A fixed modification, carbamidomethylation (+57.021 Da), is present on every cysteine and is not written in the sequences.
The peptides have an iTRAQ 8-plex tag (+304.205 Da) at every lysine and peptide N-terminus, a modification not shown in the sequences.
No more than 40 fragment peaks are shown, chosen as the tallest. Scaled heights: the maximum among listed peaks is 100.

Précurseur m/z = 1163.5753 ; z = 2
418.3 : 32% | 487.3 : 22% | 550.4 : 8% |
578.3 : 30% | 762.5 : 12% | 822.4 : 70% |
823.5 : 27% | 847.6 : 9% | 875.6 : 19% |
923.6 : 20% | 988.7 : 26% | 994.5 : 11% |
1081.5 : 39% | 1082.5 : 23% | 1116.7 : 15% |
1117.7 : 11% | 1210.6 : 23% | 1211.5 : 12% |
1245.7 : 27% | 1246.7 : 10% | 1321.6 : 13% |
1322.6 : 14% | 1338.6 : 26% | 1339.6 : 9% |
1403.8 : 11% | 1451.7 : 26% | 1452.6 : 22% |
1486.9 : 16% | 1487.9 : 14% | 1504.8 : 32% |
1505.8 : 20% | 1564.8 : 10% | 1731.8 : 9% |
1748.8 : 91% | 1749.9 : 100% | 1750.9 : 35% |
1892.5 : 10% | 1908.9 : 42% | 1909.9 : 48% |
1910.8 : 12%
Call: LCPSLLQESATPCAFGDR
Confidence: very strong
Modified residues: only the fixed ones; Precursor error: -1.7 ppm; Bonds covered: 10 of 17; Protein match: tRNA-dihydrouridine(47) synthase [NAD(P)(+)]-like (Dus3l, Q3KRC5); Protein positions: 115-132; Measured neutral mass: 2325.136 Da; Stretches of unproven order: P3-S4, P12-R18
Labelled peaks: 822.4: y7; 923.6: y8; 994.5: y9; 1081.5: y10; 1210.6: y11; 1338.6: y12; 1451.7: y13; 1564.8: y14; 1748.8: y16; 1908.9: y17; 418.3: b1; 578.3: b2; 762.5: b4; 875.6: b5; 988.7: b6; 1116.7: b7; 1245.7: b8; 1403.8: b10; 1504.8: b11; 1321.6: y12-17; 1731.8: y16-17; 1486.9: b11-18; 550.4: a2; 847.6: a5; 823.5: y7 iso1; 1082.5: y10 iso1; 1117.7: b7 iso1; 1211.5: y11 iso1; 1246.7: b8 iso1; 1339.6: y12 iso1; 1452.6: y13 iso1; 1487.9: b11-18 iso1; 1505.8: b11 iso1; 1749.9: y16 iso1; 1909.9: y17 iso1

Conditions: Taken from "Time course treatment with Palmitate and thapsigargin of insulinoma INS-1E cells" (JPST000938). Material from Rattus rattus was analysed. Recorded for this sample: material: INS-1E insulinoma cells; strain: INS-1E. Peptides were produced with trypsin as the protease. MS instrument: LTQ Orbitrap Velos | fragmentation: CID. Fragment masses are of low resolution, good to about 0.5 m/z.